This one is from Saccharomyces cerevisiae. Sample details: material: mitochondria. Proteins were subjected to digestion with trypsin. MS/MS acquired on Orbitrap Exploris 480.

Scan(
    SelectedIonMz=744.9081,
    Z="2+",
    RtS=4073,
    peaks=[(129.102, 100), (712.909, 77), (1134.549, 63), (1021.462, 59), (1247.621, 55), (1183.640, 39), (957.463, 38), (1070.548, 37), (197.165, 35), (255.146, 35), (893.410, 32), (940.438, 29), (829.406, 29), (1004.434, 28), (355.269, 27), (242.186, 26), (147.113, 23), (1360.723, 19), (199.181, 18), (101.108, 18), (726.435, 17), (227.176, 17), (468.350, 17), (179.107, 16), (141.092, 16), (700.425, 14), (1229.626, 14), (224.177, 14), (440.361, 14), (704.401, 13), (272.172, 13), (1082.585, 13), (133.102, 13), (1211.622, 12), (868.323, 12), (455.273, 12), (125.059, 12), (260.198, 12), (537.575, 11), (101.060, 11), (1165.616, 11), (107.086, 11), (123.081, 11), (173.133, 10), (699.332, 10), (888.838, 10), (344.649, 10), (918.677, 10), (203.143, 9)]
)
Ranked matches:
#1 KLLIQNQDEM(ox)LK 0.50
#2 KILIQNQDEM(ox)IK 0.50
Neutral mass: 1487.802 Da
Annotated peaks, taking the likeliest candidate: a1 (101.108); y1-H2O (129.102); y1 (147.113); b2-H2O (224.177); b2 (242.186); y2 (260.198); b3 (355.269); a4 (440.361); b4 (468.350); prec-CH4SO++ (712.909); y7-CH4SO (829.406); y7 (893.410); y8-CH4SO (957.463); y8-NH3 (1004.434); y8 (1021.462); y9-CH4SO (1070.548); b9 (1082.585); y9 (1134.549); b10-CH4SO (1165.616); y10-CH4SO (1183.640); b10-H2O (1211.622); b10 (1229.626); y10 (1247.621); y11 (1360.723)